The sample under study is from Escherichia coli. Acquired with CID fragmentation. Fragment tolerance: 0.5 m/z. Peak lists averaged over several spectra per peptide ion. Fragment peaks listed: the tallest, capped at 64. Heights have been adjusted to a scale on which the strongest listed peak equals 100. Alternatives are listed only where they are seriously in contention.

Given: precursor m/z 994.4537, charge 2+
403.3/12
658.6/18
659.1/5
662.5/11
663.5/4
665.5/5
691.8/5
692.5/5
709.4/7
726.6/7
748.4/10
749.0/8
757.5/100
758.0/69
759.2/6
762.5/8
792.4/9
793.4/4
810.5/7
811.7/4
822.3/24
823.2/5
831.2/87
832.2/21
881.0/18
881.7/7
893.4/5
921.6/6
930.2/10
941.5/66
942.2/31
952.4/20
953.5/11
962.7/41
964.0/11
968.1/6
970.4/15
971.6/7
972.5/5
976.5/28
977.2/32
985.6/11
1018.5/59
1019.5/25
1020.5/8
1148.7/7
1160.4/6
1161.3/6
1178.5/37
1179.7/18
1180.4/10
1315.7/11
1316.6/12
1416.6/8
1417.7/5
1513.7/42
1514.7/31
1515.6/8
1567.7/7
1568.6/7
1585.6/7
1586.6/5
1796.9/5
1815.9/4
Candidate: EVVFPTHC(cam)PVC(cam)GSDVER
Probability correct: 99%
Mods: carbamidomethylation on C8 and carbamidomethylation on C11
Elemental formula: C84H130N24O28S2
Monoisotopic mass: 1986.8928 Da
Intensity explained: 59%
Bonds covered: 11 of 16
Protein's organism: Escherichia coli
Order not shown by the fragments: P9-V10, S13-D14, V15-R17
Assigned peaks: y(3) = 403.3 | y(6) = 662.5 | y(7) = 822.3 | y(9) = 1018.5 | y(10) = 1178.5 | y(11) = 1315.7 | y(11)++ = 658.6 | y(12) = 1416.6 | y(13) = 1513.7 | y(13)++ = 757.5 | y(14)++ = 831.2 | y(16)++ = 930.2 | b(7) = 810.5 | b(8) = 970.4 | b(12)++ = 692.5 | b(14) = 1585.6 | y(10)-H2O = 1160.4 | y(13)-H2O++ = 748.4 | b(7)-H2O = 792.4 | b(8)-H2O = 952.4 | b(10)-H2O = 1148.7 | b(14)-H2O = 1567.7 | p-H2O++ = 985.6 | y(6) 13C = 663.5 | b(7)-H2O 13C = 793.4 | y(7) 13C = 823.2 | b(8)-H2O 13C = 953.5 | b(8) 13C = 971.6 | y(9) 13C = 1019.5 | y(10) 13C = 1179.7 | y(12) 13C = 1417.7 | y(13) 13C = 1514.7 | b(14)-H2O 13C = 1568.6 | b(14) 13C = 1586.6